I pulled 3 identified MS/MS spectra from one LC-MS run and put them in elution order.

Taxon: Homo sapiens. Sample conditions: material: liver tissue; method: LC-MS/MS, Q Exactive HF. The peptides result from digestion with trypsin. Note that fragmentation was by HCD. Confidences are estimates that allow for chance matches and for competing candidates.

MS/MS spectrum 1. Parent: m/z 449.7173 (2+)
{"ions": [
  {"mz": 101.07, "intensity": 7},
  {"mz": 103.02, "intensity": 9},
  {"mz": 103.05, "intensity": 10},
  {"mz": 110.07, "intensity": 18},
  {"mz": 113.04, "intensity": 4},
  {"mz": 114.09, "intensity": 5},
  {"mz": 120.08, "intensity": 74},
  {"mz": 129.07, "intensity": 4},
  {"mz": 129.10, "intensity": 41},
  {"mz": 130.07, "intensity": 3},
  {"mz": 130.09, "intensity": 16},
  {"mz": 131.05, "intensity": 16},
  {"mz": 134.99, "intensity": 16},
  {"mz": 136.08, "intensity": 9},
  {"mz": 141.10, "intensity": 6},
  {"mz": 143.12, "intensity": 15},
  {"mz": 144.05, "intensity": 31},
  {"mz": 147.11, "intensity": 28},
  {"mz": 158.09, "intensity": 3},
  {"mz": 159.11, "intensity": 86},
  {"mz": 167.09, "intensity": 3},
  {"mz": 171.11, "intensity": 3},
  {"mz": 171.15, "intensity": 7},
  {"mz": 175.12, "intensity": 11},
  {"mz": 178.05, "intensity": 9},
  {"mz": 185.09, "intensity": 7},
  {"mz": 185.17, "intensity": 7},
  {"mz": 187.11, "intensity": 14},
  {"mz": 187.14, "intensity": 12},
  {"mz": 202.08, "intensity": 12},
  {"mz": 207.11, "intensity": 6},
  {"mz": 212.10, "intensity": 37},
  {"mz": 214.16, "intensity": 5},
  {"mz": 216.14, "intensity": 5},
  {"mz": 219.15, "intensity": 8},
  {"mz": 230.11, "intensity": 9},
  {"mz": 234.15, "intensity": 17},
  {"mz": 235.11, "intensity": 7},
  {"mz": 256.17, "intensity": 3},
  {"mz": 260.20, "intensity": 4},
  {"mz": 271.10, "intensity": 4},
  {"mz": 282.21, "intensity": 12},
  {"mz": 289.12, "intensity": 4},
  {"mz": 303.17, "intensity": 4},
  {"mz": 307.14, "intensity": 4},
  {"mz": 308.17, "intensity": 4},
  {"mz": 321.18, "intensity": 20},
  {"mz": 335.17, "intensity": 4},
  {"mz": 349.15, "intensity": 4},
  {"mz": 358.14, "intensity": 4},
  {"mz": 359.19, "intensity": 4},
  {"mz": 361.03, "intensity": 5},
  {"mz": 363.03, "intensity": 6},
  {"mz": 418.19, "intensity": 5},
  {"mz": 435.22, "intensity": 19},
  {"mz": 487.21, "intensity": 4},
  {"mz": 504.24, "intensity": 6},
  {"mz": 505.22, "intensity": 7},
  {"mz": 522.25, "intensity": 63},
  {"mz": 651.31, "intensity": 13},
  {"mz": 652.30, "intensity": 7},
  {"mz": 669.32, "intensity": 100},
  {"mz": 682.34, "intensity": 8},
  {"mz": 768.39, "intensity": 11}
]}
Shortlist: {"[Carbamyl]-SVFSNSSK": "very strong"}
Chemical formula: C37H59N11O15
Precursor mass error: +0.9 ppm
Share of listed intensity explained: 60%
Fragment matches: 103.05: a1, 120.08: immonium F, 129.10: y1-H2O, 130.09: y1-NH3, 131.05: b1, 147.11: y1, 202.08: internal SN, 207.11: internal FS-CO, 212.10: b2-H2O, 216.14: y2-H2O, 230.11: b2, 234.15: y2, 235.11: internal FS, 271.10: internal SNS-H2O, 289.12: internal SNS, 303.17: y3-H2O, 321.18: y3, 335.17: y6(2+), 349.15: internal FSN, 418.19: y4-NH3, 435.22: y4, 504.24: y5-H2O, 522.25: y5, 651.31: y6-H2O, 652.30: y6-NH3, 669.32: y6, 768.39: y7

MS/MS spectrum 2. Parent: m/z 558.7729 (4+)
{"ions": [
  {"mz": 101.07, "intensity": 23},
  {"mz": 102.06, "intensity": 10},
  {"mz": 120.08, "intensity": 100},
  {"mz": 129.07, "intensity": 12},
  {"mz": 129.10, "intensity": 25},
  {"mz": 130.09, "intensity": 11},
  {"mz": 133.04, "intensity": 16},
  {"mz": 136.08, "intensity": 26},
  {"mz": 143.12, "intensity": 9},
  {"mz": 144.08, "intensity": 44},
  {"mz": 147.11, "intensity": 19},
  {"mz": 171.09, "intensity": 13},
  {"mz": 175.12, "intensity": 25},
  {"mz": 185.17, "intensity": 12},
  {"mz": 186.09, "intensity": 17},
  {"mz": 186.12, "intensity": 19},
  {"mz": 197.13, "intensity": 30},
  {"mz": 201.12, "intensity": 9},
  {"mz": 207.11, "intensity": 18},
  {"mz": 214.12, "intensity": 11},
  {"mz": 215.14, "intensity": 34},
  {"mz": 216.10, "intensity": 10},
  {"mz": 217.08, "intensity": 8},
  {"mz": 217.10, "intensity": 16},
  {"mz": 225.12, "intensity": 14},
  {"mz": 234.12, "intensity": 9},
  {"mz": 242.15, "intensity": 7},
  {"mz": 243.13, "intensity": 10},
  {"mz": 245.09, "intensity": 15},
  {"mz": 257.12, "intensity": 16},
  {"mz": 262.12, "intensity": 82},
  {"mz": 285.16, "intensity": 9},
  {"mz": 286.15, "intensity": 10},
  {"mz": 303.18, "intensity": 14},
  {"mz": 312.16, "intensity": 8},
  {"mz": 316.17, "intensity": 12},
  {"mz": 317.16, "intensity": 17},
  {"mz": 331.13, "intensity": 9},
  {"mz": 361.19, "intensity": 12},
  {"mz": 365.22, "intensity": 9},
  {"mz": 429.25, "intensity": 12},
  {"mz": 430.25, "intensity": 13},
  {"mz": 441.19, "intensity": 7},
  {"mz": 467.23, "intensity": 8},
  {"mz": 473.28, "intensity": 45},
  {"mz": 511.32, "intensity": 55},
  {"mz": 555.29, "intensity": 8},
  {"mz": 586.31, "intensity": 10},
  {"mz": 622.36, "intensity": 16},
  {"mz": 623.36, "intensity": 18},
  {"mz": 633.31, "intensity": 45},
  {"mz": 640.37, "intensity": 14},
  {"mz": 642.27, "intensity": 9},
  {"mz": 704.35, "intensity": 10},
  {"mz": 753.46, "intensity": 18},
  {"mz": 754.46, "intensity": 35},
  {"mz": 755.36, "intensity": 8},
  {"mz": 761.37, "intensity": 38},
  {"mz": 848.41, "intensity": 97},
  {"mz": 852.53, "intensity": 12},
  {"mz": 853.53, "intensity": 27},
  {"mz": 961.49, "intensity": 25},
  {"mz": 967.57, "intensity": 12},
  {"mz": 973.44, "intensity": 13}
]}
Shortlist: {"ELSENSQQAANVLSGAC[Carbamidomethyl]GLQR": "strong"}
Chemical formula: C89H150N30O35S
Precursor mass error: +1.1 ppm
Share of listed intensity explained: 38%
Fragment matches: 101.07: immonium Q, 102.06: a1, 133.04: immonium C(cam), 175.12: y1, 215.14: a2, 216.10: internal SGA, 225.12: b2-H2O, 243.13: b2, 257.12: internal AAN, 285.16: internal ANV, 286.15: y2-NH3, 303.18: y2, 312.16: b3-H2O, 317.16: y5(2+), 331.13: internal SEN, 441.19: b4-H2O, 473.28: y4, 633.31: y5, 642.27: b6-H2O, 704.35: y6, 761.37: y7, 848.41: y8, 961.49: y9

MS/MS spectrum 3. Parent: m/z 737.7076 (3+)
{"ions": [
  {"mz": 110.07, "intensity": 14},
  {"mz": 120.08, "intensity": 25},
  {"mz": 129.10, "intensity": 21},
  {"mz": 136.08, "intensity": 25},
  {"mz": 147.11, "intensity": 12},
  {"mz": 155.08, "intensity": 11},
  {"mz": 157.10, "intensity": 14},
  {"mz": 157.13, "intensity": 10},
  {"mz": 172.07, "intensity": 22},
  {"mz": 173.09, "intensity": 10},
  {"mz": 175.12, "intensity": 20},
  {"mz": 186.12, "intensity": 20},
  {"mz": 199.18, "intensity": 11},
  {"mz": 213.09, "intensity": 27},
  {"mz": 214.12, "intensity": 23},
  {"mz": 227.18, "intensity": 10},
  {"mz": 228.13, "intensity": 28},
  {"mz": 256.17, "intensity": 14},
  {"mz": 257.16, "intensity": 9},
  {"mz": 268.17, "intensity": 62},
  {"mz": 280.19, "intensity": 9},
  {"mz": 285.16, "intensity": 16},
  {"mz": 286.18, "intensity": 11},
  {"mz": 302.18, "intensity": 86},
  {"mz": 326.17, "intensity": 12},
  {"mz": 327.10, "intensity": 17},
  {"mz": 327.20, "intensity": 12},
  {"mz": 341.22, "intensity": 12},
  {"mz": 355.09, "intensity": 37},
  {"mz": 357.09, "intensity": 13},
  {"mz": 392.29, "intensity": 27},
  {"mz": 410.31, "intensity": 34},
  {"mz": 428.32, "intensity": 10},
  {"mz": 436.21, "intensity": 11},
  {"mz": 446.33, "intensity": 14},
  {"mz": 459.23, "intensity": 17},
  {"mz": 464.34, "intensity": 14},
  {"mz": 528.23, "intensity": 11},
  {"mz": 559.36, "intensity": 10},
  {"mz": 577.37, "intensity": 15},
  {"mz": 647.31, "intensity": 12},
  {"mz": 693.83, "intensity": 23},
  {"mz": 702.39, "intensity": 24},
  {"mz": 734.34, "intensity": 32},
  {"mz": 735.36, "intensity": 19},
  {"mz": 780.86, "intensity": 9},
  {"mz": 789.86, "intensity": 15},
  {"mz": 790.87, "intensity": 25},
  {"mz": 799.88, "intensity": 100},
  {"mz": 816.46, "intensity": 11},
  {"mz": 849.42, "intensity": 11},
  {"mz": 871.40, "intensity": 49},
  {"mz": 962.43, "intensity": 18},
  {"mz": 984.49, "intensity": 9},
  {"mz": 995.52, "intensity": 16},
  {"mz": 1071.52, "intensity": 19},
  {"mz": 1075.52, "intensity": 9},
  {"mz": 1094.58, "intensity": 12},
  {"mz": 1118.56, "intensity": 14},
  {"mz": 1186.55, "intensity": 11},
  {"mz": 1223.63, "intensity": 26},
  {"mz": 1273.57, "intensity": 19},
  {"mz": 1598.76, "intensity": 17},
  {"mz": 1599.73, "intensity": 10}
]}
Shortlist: {"ATLLNVPDLSDSIHSANASER via the M+1 peak": "strong"}
Chemical formula: C92H152N28O35
Share of listed intensity explained: 40%
Fragment matches: 110.07: immonium H, 155.08: b2-H2O, 173.09: b2, 175.12: y1, 268.17: b3-H2O, 286.18: b3, 326.17: internal PDL, 327.20: internal LNV, 341.22: internal LLN, 436.21: y8(2+), 528.23: internal PDLSD, 647.31: y6, 693.83: y13(2+), 734.34: y7, 790.87: y15-H2O(2+), 799.88: y15(2+), 849.42: y16(2+), 871.40: y8, 984.49: y9, 1071.52: y10, 1186.55: y11, 1273.57: y12, 1598.76: y15